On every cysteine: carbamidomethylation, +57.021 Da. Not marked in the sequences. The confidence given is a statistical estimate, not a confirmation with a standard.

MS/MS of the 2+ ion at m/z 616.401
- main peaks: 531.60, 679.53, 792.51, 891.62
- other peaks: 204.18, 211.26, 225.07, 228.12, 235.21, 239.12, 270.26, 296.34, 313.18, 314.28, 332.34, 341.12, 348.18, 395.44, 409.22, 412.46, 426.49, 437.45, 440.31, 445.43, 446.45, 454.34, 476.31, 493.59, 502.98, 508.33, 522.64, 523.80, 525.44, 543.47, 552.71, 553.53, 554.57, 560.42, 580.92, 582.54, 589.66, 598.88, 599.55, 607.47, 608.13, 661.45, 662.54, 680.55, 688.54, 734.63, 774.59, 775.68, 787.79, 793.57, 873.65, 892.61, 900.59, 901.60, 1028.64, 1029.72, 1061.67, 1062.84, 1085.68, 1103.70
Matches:
1. AVGLVLPHLKGK [99%]
Explained intensity: 74%
Backbone bonds with an ion: 11 of 11
Protein's organism: Rhizobium leguminosarum
Observed mass: 1230.787 Da
Order taken from the database: none
Ion assignments: y2 at 204.18, b3 at 228.12, a4 at 313.18, y3 at 332.34, b4 at 341.12, b5 at 440.31, y4 at 445.43, y9^2 at 502.98, y10^2 at 531.60, b6 at 553.53, b6+i at 554.57, y11^2 at 580.92, y5 at 582.54, prec-H2O^2 at 607.47, y6-H2O at 661.45, y6-H2O+i at 662.54, y6 at 679.53, y6+i at 680.55, y7 at 792.51, y7+i at 793.57, y8 at 891.62, y8+i at 892.61, b9 at 900.59, b9+i at 901.60, b10 at 1028.64, b10+i at 1029.72, y10 at 1061.67, y10+i at 1062.84, b11 at 1085.68

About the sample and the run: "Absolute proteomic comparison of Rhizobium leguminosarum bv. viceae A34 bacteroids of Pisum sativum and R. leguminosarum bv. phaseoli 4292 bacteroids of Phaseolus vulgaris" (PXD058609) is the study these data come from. Sample conditions: material: root nodule bacteroids. Proteins were subjected to digestion with trypsin. The spectra come from LTQ Orbitrap, and fragmentation was by CID. Fragment tolerance: 0.5 m/z.